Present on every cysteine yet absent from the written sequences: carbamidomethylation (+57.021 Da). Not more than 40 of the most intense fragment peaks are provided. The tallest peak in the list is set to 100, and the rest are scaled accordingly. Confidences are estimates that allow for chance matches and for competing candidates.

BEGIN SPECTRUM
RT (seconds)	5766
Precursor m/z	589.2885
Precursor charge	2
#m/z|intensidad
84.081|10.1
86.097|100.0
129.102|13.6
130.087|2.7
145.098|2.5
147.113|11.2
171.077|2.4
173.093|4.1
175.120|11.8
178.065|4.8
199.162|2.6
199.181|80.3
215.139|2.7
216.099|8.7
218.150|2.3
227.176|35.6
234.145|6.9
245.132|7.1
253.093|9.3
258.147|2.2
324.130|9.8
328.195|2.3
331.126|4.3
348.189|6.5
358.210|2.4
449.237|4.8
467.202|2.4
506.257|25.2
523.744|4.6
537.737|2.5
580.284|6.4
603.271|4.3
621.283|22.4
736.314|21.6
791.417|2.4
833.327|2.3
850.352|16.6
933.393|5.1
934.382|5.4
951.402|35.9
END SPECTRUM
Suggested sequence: LLTNDN(deam)GTNSK, firm, 99%
Modifications: deamidation on N6; Chemical formula: C47H80N14O21; Monoisotopic mass: 1176.5622 Da; Precursor error: +0.2 ppm; Cleavages seen: 9 of 10; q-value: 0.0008; Residues the ladder does not order: none
What each peak is: 86.097 (imm. L/I); 199.181 (a2); 951.402 (y9); 227.176 (b2); 506.257 (y5); 621.283 (y6); 736.314 (y7); 850.352 (y8); 129.102 (y1-H2O); 147.113 (y1); 84.081 (imm. K-NH3); 216.099 (internal-TN); 234.145 (y2); 348.189 (y3); 580.284 (parent-H2O 2+); 934.382 (y9-NH3); 933.393 (y9-H2O); 449.237 (y4); 523.744 (y10-H2O 2+); 331.126 (internal-TND); 603.271 (y6-H2O); 130.087 (y1-NH3); 215.139 (internal-LT); 467.202 (y9-H2O 2+); 833.327 (y8-NH3)

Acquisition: Conditions of this sample: organism: Helicobacter pylori. Proteins were digested with trypsin.